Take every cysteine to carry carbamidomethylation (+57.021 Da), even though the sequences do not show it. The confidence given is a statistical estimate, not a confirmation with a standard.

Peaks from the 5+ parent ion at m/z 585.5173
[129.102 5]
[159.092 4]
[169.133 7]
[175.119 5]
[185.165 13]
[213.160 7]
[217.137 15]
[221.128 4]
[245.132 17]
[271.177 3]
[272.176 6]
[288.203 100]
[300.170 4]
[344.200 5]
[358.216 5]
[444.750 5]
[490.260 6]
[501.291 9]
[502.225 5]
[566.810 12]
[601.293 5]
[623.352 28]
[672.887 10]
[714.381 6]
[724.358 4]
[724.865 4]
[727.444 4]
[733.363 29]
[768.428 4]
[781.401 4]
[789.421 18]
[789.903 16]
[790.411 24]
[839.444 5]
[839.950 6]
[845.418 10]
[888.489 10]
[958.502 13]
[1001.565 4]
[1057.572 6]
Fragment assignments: [(175.119, "y1"), (288.203, "y2"), (490.260, "y4"), (789.421, "y7"), (888.489, "y8"), (444.750, "y8++"), (1001.565, "y9"), (501.291, "y9++"), (566.810, "y10++"), (623.352, "y11++"), (672.887, "y12++"), (300.170, "b2"), (733.363, "b12++"), (789.903, "b13++"), (839.444, "b14++"), (271.177, "y2-NH3"), (724.358, "b12-H2O++"), (272.176, "a2"), (185.165, "int(IV-CO)"), (213.160, "int(IV)"), (217.137, "int(IM-CO)"), (245.132, "int(IM)"), (344.200, "int(VIM)"), (358.216, "int(IML)"), (159.092, "immonium W"), (724.865, "b12-H2O++ isotope"), (790.411, "b13++ isotope"), (839.950, "b14++ isotope")]
Best match: WLKELRDHADSNIVIMLVGNKSDLR picked at isotope +1
Estimated confidence: strong, 90%
Formula: C128H212N38O38S; Neutral mass: 2922.550 Da (M+1 peak)

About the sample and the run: The specimen is from Homo sapiens. For digestion, trypsin was used. Fragmentation was done with HCD.